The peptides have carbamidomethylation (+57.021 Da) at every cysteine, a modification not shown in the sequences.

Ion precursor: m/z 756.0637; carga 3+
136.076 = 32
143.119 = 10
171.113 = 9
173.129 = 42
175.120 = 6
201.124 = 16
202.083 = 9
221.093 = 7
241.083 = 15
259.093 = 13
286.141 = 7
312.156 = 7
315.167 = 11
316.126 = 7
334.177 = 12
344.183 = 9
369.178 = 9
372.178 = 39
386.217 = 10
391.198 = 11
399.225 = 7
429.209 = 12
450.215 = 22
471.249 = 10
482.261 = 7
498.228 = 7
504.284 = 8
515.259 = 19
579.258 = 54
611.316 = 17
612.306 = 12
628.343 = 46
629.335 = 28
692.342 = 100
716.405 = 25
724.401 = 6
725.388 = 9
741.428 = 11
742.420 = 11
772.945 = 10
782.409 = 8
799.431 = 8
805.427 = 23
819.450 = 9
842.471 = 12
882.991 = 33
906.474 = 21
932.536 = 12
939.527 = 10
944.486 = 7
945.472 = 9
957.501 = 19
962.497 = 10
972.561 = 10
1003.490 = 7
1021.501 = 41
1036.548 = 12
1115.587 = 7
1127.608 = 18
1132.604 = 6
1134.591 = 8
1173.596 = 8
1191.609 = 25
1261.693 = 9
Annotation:
175.120,y1 +R
450.215,y3 +QM[Oxidation]
579.258,y4 +E
692.342,y5 +I
805.427,y6 +I
906.474,y7 +T
1021.501,y8 +D
1134.591,y9 +I
1191.609,y10 +G
201.124,b2 +SI
315.167,b3 +N
799.431,b8
962.497,b9 +Y
1132.604,b11 +IG
386.217,y3-CH4SO
515.259,y4-CH4SO
628.343,y5-CH4SO
741.428,y6-CH4SO
842.471,y7-CH4SO
957.501,y8-CH4SO
1003.490,y8-H2O
1127.608,y10-CH4SO
1173.596,y10-H2O
498.228,b5-H2O
611.316,b6-H2O
612.306,b6-NH3
724.401,b7-H2O
725.388,b7-NH3
782.409,b8-NH3
944.486,b9-H2O
945.472,b9-NH3
1115.587,b11-NH3
173.129,a2
143.119,internal LG-CO
171.113,internal LG
202.083,internal NS
221.093,internal GY
286.141,internal GID
316.126,internal NSN
334.177,internal LGY
391.198,internal GYIG
399.225,internal IGID
429.209,internal INSN
136.076,imm(Y)
Candidate sequences:
* SINSNLLGYIGIDTIIEQM[Oxidation]R | high, 99%
Mods: oxidation on M19; Elemental formula: C98H164N26O33S; Theoretical neutral mass: 2265.1675 Da; Precursor mass error: +0.8 ppm; Share of listed intensity explained: 72%; Species: Homo sapiens; Residues whose order the peaks leave open: S1-I2, S4-G8, Q18-M19

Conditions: The sample originates from Homo sapiens. Which fragmentation method? HCD.